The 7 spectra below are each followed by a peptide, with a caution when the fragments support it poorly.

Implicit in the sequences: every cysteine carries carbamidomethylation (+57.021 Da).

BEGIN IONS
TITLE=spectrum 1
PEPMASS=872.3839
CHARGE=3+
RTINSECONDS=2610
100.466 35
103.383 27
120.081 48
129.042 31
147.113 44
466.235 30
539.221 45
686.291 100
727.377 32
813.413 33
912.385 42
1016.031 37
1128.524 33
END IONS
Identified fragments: 147.113 = y1, 466.235 = y4, 813.413 = y7, 1128.524 = y10, 539.221 = b5, 686.291 = b6, 912.385 = b8, 120.081 = F immonium
Leading candidate: (carb)-GSVHDFPEFDANQDAEALYTAM(ox)K [40%]; something else [60%]

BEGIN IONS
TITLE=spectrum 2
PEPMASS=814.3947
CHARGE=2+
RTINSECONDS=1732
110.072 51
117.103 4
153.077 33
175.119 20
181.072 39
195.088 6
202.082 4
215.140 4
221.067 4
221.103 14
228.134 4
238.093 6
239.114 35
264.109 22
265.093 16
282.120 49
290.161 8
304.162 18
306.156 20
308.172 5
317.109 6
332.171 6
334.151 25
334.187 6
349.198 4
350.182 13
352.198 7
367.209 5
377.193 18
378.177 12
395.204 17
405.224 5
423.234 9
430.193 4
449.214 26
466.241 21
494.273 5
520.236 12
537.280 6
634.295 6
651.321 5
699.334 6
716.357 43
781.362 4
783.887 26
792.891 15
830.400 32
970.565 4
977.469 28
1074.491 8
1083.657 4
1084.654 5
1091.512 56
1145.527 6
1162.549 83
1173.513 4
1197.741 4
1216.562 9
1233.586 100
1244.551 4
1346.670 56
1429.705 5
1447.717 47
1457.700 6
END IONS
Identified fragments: 175.119 = y1, 304.162 = y2, 520.236 = y4, 716.357 = y6, 830.400 = y7, 977.469 = y8, 1091.512 = y9, 1162.549 = y10, 1233.586 = y11, 1346.670 = y12, 1447.717 = y13, 181.072 = b1, 282.120 = b2, 395.204 = b3, 466.241 = b4, 537.280 = b5, 651.321 = b6, 699.334 = y6-NH3, 1074.491 = y9-NH3, 1145.527 = y10-NH3, 1216.562 = y11-NH3, 1429.705 = y13-H2O, 264.109 = b2-H2O, 377.193 = b3-H2O, 634.295 = b6-NH3, 781.362 = b7-NH3, 153.077 = a1, 367.209 = a3, 215.140 = int TL, 110.072 = H immonium
Leading candidate: (carb)-HTLAANFNPVSEER [90%]

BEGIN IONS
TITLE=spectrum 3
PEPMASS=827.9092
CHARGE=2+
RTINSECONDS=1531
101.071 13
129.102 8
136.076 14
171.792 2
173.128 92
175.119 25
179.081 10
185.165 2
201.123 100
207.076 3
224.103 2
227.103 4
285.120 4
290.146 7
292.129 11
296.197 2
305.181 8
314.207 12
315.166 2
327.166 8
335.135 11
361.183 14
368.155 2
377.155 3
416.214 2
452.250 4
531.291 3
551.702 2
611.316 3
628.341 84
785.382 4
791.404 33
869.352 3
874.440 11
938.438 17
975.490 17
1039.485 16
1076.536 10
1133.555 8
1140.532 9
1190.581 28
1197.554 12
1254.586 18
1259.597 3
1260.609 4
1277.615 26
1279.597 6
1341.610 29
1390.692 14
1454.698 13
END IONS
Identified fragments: 175.119 = y1, 290.146 = y2, 361.183 = y3, 531.291 = y5, 628.341 = y6, 791.404 = y7, 938.438 = y8, 1039.485 = y9, 1140.532 = y10, 1197.554 = y11, 1254.586 = y12, 1341.610 = y13, 1454.698 = y14, 201.123 = b2, 314.207 = b3, 611.316 = y6-NH3, 874.440 = y8-CH4SO, 975.490 = y9-CH4SO, 1076.536 = y10-CH4SO, 1133.555 = y11-CH4SO, 1190.581 = y12-CH4SO, 1277.615 = y13-CH4SO, 1390.692 = y14-CH4SO, 296.197 = b3-H2O, 173.128 = a2, 315.166 = int LSGG, 136.076 = Y immonium
Leading candidate: TVLSGGTTM(ox)YPGIADR [50%]; TVLSGGTTM(ox)YPGLADR [50%]
The I/L forms fit the peaks equally well.

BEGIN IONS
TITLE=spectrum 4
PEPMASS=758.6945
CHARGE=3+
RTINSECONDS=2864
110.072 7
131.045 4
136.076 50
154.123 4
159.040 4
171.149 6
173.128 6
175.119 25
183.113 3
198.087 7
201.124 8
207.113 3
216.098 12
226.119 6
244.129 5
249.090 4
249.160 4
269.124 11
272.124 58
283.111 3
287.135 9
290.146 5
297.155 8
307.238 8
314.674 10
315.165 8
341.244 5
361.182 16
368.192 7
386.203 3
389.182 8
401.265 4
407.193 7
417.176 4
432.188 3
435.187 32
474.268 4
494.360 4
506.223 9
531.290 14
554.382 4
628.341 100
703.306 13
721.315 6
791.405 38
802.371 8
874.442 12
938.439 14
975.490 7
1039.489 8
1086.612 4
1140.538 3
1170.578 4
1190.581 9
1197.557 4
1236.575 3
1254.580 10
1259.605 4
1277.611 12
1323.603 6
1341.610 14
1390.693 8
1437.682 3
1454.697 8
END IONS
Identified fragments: 175.119 = y1, 290.146 = y2, 361.182 = y3, 474.268 = y4, 531.290 = y5, 628.341 = y6, 314.674 = y6 2+, 791.405 = y7, 938.439 = y8, 1039.489 = y9, 1140.538 = y10, 1197.557 = y11, 1254.580 = y12, 1341.610 = y13, 1454.697 = y14, 159.040 = b1, 272.124 = b2, 435.187 = b3, 506.223 = b4, 721.315 = b6, 874.442 = y8-CH4SO, 975.490 = y9-CH4SO, 1190.581 = y12-CH4SO, 1236.575 = y12-H2O, 1277.611 = y13-CH4SO, 1323.603 = y13-H2O, 1390.693 = y14-CH4SO, 417.176 = b3-H2O, 703.306 = b6-H2O, 802.371 = b7-H2O, 131.045 = a1, 244.129 = a2, 407.193 = a3, 173.128 = int TV-CO, 183.113 = int TV-H2O, 198.087 = int NT-H2O, 201.124 = int TV, 216.098 = int NT, 249.090 = int TM(ox), 269.124 = int ANT-H2O, 287.135 = int ANT, 297.155 = int NTV-H2O, 315.165 = int NTV, 386.203 = int ANTV, 136.076 = Y immonium
Leading candidate: (carb)-DLYANTVLSGGTTM(ox)YPGIADR [45%]; (carb)-DLYANTVLSGGTTM(ox)YPGLADR [45%]
The I/L forms fit the peaks equally well.

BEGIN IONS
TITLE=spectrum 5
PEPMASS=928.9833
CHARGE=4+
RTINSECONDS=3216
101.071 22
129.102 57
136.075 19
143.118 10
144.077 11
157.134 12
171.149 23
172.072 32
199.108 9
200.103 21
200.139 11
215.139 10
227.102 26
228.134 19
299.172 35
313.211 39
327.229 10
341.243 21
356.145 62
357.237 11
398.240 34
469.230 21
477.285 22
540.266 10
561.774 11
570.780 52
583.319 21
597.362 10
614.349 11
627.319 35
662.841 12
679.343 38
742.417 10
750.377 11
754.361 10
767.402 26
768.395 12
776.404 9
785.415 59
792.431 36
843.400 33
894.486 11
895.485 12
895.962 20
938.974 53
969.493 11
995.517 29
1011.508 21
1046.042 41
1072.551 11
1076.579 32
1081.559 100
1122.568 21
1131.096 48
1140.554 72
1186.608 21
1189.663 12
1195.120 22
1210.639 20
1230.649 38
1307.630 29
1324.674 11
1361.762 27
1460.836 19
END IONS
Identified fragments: 477.285 = y4, 679.343 = y6, 792.431 = y7, 1076.579 = y10, 1189.663 = y11, 938.974 = y18 2+, 995.517 = y19 2+, 1046.042 = y20 2+, 1081.559 = y21 2+, 1131.096 = y22 2+, 1195.120 = y23 2+, 1230.649 = y24 2+, 172.072 = b1, 583.319 = b5, 785.415 = b7, 1011.508 = b9, 1140.554 = b10, 570.780 = b10 2+, 627.319 = b11 2+, 1324.674 = b12, 662.841 = b12 2+, 776.404 = b14 2+, 129.102 = y1-H2O, 1072.551 = y21-H2O 2+, 1186.608 = y23-NH3 2+, 767.402 = b7-H2O, 768.395 = b7-NH3, 561.774 = b10-H2O 2+, 144.077 = a1, 199.108 = int TP, 200.103 = int AQ, 200.139 = int QV-CO, 215.139 = int TI, 227.102 = int PE, 228.134 = int QV, 299.172 = int AQV, 356.145 = int PEE, 398.240 = int IGNI, 469.230 = int PEEI, 540.266 = int PEEIA, 101.071 = Q immonium
Leading candidate: (carb)-QSKPVTTPEEIAQVATISANGDKDIGNIISDAMKK [85%]; something else [15%]

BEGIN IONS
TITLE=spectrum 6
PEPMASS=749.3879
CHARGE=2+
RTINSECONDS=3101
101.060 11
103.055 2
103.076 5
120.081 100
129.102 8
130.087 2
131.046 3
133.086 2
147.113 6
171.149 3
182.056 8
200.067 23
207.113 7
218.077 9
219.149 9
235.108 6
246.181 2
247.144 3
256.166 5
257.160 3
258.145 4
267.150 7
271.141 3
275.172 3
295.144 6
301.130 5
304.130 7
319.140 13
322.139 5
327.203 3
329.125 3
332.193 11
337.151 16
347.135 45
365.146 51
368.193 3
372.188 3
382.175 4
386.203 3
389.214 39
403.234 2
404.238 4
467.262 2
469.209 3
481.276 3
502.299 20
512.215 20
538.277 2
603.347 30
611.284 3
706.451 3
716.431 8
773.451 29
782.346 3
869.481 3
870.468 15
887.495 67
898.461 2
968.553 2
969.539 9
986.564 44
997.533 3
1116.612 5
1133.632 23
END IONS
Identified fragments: 147.113 = y1, 275.172 = y2, 332.193 = y3, 389.214 = y4, 502.299 = y5, 603.347 = y6, 716.431 = y7, 773.451 = y8, 887.495 = y9, 986.564 = y10, 1133.632 = y11, 131.046 = b1, 218.077 = b2, 365.146 = b3, 512.215 = b4, 611.284 = b5, 782.346 = b7, 129.102 = y1-H2O, 130.087 = y1-NH3, 257.160 = y2-H2O, 258.145 = y2-NH3, 372.188 = y4-NH3, 869.481 = y9-H2O, 870.468 = y9-NH3, 968.553 = y10-H2O, 969.539 = y10-NH3, 1116.612 = y11-NH3, 200.067 = b2-H2O, 347.135 = b3-H2O, 337.151 = a3, 207.113 = int SF-CO, 219.149 = int FV-CO, 235.108 = int SF, 247.144 = int FV, 267.150 = int FF-CO, 271.141 = int VNG, 295.144 = int FF, 382.175 = int SFF, 386.203 = int NGLT, 120.081 = F immonium
Leading candidate: (carb)-SSFFVNGLTLGGQK [90%]

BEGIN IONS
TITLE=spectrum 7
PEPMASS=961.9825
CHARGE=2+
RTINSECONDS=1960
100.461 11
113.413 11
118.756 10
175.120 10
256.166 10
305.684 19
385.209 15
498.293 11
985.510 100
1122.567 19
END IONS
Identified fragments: 175.120 = y1, 985.510 = y9, 1122.567 = y10, 256.166 = b2, 385.209 = b3, 498.293 = b4
Leading candidate: (carb)-VLELSESHPANGEQTIR [40%]; something else [60%]

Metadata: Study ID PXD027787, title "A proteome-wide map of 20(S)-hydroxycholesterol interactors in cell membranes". Sampled organism(s): Mus musculus. Sample conditions: strain: NIH3T3; material: cell lysate; extract: biotinylated 20(S)-hydroxycholesterol probe pulldown. The peptides come from proteins digested with trypsin. Peptides were fragmented with HCD.